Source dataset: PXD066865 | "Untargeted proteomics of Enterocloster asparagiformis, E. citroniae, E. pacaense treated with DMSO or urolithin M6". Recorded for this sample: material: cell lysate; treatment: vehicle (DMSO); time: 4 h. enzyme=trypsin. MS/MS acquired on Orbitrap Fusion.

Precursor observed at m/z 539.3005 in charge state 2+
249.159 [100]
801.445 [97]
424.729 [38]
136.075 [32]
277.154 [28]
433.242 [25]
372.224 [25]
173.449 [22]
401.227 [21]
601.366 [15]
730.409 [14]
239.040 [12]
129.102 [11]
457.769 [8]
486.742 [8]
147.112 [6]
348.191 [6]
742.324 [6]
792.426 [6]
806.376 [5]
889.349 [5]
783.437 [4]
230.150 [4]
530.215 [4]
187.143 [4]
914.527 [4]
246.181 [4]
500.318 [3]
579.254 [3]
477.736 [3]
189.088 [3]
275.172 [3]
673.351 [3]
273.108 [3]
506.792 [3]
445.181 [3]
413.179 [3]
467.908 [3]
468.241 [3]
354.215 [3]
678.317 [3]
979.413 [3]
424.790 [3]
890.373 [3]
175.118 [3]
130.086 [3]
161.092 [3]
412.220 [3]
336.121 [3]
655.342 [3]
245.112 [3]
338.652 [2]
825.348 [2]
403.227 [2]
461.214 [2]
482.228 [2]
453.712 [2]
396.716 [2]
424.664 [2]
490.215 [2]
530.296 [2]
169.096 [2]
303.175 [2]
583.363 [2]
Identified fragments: 249.159 -> a2+; 801.445 -> y8+; 136.075 -> immonium Y; 277.154 -> b2+; 372.224 -> y4+; 401.227 -> y8++; 601.366 -> y6+; 730.409 -> y7+; 129.102 -> y1-H2O+; 457.769 -> y9++; 147.112 -> y1+; 348.191 -> b3+; 783.437 -> y8-H2O+; 230.150 -> int TK; 914.527 -> y9+; 500.318 -> y5+; 275.172 -> y3+; 354.215 -> y4-H2O+; 130.086 -> y1-NH3+; 530.296 -> precursor-H2O++
Interpretation: YIAETKPGAK
Certainty: very strong, 99%
Calculated monoisotopic mass: 1076.5866 Da
Share of listed intensity explained: 64%
Bonds covered: 8 of 9
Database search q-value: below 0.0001